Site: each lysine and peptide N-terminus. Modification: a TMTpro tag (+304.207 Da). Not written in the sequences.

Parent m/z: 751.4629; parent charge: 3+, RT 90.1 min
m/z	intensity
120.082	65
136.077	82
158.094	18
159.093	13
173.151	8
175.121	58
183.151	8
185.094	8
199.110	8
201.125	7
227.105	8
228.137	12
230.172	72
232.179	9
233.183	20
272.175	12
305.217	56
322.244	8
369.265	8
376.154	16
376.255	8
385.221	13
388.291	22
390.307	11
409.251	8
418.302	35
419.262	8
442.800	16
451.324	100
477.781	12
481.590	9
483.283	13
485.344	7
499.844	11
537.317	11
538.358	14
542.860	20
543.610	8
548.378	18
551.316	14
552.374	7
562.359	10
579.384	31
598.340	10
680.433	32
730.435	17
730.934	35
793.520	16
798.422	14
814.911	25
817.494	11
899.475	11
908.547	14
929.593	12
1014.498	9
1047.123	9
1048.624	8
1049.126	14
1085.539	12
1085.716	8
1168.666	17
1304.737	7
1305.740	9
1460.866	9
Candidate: KFLSPYDLTQK
Probability: 0.99
Mods: only the fixed ones
Elemental formula: C87[13C]21H173N17[15N]6O27
Bonds covered: 8 of 10
Protein match: Large ribosomal subunit protein uL16m (Mrpl16, Q99N93)
Position in protein: 228-238
Protein's organism: Mus musculus
Order not fixed by the main ion series: L3-S4, P5-Y6
Explained peaks: 451.324 -> y1, 579.384 -> y2, 680.433 -> y3, 793.520 -> y4, 908.547 -> y5, 1168.666 -> y7, 369.265 -> b1^2, 442.800 -> b2^2, 542.860 -> b4^2, 730.435 -> b7^2, 562.359 -> y2-NH3, 376.154 -> internal PYD, 120.082 -> F immonium, 136.077 -> Y immonium, 305.217 -> whole tag

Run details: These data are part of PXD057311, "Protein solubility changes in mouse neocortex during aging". Biological source: Mus musculus. enzyme=trypsin. Which instrument and fragmentation? Orbitrap Exploris 480 and HCD.